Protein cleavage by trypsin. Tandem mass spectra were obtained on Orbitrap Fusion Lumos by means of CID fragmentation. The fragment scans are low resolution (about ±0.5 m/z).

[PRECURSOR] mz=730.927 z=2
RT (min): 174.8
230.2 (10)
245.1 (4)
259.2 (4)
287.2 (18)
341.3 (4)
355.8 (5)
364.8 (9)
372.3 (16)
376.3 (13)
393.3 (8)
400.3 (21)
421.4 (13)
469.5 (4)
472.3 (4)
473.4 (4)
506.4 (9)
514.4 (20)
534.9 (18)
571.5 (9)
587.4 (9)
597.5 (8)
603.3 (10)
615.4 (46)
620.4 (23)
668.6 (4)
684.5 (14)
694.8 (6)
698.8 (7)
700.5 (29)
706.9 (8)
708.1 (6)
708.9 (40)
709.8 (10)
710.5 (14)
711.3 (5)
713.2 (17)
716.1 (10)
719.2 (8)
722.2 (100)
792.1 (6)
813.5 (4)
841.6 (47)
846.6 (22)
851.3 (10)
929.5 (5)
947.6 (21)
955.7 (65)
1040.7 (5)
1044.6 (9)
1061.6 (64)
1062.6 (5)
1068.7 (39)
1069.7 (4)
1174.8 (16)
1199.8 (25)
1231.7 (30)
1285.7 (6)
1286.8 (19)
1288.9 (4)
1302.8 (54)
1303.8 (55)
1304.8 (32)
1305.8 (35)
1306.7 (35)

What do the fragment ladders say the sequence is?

The precursor ion at m/z 730.927 carries charge 2+, so its neutral mass is 1459.839 Da.

y ladder as read from the C-terminus, with water plus a proton (19.018) as the base:
y? 393.3: +374.3 = an open gap
y? 506.4: +113.1 = L/I
y? 620.4: +114.0 = N
y? 846.6: +226.2 = possibly E + P, or L/I + L/I (order not shown)
y? 947.6: +101.0 = T
y? 1061.6: +114.0 = N
y? 1174.8: +113.2 = L/I
Spacing between the final y ion and MH+: 286.0 = G with the terminal +229.16

Starting from a proton (1.007), the b series reads from the N-terminus:
b1 287.2: +286.2 = G with the terminal +229.16
b2 400.3: +113.1 = L/I
b3 514.4: +114.1 = N
b4 615.4: +101.0 = T
b6 841.6: +226.2 = possibly E + P, or L/I + L/I (order not shown)
b7 955.7: +114.1 = N
b8 1068.7: +113.0 = L/I
b9 1199.8: +131.1 = M
b10 1286.8: +87.0 = S
Difference between MH+ less water and the last b ion: 156.0 = R

These singly charged ions give only part of the sequence: [TMT6plex]-GLNT<226.2>NLMSR. L is written for L/I.

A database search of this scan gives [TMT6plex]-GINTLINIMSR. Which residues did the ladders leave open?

LI weighs 226.168, for the gap of 226.2.
Calculated mass 1459.838 Da; observed 1459.839 Da.

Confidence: high
What each peak is:
prec-18^2	722.2
b7	955.7
y9	1061.6
b6	841.6
b4	615.4
b8	1068.7
a5	700.5
b9	1199.8
y5	620.4
y7	846.6
b2	400.3
y8	947.6
b3	514.4
b10	1286.8
b1	287.2
y10	1174.8
a2	372.3
b5-18	710.5
y3-17	376.3
y5-17	603.3
y4	506.4
y9-17	1044.6
a4	587.4
b4-18	597.5
y3	393.3
y9 isotope	1062.6
a8	1040.7
b5-18 isotope	711.3
y8-18	929.5
b8 isotope	1069.7
a1	259.2